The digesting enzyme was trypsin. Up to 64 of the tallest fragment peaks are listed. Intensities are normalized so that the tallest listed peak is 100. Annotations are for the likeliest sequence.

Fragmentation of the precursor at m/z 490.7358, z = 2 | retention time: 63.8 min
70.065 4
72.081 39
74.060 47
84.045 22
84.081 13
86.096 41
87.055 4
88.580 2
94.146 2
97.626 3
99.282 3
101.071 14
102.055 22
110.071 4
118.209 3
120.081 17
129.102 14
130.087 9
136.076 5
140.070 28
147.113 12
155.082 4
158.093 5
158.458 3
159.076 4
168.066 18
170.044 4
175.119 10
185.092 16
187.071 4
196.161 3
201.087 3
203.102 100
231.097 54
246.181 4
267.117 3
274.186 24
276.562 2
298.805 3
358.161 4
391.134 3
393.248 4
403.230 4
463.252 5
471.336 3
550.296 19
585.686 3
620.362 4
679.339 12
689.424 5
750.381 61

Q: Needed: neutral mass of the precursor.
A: Computed: 979.457 Da. Method: (m/z − 1.00728) × 2.

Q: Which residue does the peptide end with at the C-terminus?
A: Arginine (R)

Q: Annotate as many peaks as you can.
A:
mz,ion
175.119,y1+ +R
274.186,y2+ +V
403.230,y3+ +E
550.296,y4+ +F
679.339,y5+ +E
750.381,y6+ +A
231.097,b2+ +TE
158.093,y1-NH3+
74.060,a1+
203.102,a2+
201.087,EA internal
72.081,V immonium
84.045,E-H2O immonium
102.055,E immonium
120.081,F immonium

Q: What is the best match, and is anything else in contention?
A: TEAEFEVR - 98%

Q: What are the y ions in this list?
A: y1, y2, y3, y4, y5 and y6.